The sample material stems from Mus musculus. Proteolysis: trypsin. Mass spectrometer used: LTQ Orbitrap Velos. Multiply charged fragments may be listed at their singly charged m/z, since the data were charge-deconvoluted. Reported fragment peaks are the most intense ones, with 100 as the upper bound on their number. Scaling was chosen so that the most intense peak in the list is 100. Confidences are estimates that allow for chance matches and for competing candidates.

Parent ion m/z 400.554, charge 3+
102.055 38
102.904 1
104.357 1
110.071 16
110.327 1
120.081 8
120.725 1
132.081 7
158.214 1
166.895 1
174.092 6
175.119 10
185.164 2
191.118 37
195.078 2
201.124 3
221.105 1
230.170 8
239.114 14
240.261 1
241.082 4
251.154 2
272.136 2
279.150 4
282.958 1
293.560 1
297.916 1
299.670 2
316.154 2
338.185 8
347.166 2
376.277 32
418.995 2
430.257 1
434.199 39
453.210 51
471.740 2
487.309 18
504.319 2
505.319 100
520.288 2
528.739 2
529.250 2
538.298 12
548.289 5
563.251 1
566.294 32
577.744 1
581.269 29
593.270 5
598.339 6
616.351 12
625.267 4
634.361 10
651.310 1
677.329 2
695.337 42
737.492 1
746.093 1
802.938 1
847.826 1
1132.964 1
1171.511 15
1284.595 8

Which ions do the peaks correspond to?
immonium E 102.055, immonium H 110.071, internal TV 201.124, b2-18 221.105, tag ion 230.170, b2 239.114, b3 338.185, y1 376.277, b4 453.210, y2-18 487.309, y2 505.319, a5 538.298, b5-18 548.289, b5 566.294, y3-18 616.351, y3 634.361, b6-18 677.329, b6 695.337

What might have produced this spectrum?
HTVDIEEK[TMT6plex]
Match confidence: high, 99%

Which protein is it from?
Septin-5 (Septin5, Q9Z2Q6), residues 91 to 98 (not unique: other genes encoding it, 1).